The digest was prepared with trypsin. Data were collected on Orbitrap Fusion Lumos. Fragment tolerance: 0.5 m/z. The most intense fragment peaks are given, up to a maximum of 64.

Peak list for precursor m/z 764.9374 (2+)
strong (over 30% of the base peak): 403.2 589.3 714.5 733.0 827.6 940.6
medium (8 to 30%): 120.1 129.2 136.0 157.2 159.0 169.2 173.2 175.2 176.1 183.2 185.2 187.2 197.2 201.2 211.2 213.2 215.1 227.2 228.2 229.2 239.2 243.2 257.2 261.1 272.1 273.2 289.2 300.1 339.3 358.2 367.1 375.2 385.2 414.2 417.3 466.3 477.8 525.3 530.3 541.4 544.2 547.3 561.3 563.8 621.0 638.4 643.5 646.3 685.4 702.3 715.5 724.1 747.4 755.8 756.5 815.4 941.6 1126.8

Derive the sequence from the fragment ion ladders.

With m/z 764.9374 and charge 2+, the precursor has a neutral mass of 1527.860 Da.

We read the y series from the C-terminus, starting from water plus a proton (19.018):
y1 175.2: +156.2 = R
y3 417.3: +242.1 = possibly E + L/I, or K/Q + N (order not shown)
y4 530.3: +113.0 = L/I
y5 643.5: +113.2 = L/I
y6 714.5: +71.0 = A
y7 827.6: +113.1 = L/I
y8 940.6: +113.0 = L/I
y9 1126.8: +186.2 = W
What remains between the final y ion and the whole peptide (MH+)? 402.1 = a stretch that the mass alone does not identify

b ions: N-terminus first, starting mass one proton (1.007):
b(n) 176.1: +175.1 = a stretch that the mass alone does not identify
b(n) 289.2: +113.1 = L/I
b(n) 403.2: +114.0 = N
b(n) 589.3: +186.1 = W
b(n) 702.3: +113.0 = L/I
b(n) 815.4: +113.1 = L/I

Putting the steps together: [175.1 Da]LNWLLALL[242.1 Da]R. This is not a full sequence. L = Leu or Ile.

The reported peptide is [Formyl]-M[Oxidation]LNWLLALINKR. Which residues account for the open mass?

Gap 175.1 -> [Formyl]-M[Oxidation] (175.030)
Gap 242.1 -> NK (242.138)
Whole peptide: calculated 1527.860 Da, measured 1527.860.

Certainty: good
Fragment assignments: y1-H2O+ (157.2), immonium W (159.0), y1+ (175.2), b1+ (176.1), a2+ (261.1), b2+ (289.2), a3+ (375.2), b3-H2O+ (385.2), b3+ (403.2), y3+ (417.3), y4+ (530.3), a4+ (561.3), b4+ (589.3), y10++ (621.0), y5+ (643.5), b5-NH3+ (685.4), b5+ (702.3), y6+ (714.5), y6+ isotope (715.5), parent-H2O++ (755.8), b6+ (815.4), y7+ (827.6), y8+ (940.6), y8+ isotope (941.6), y9+ (1126.8)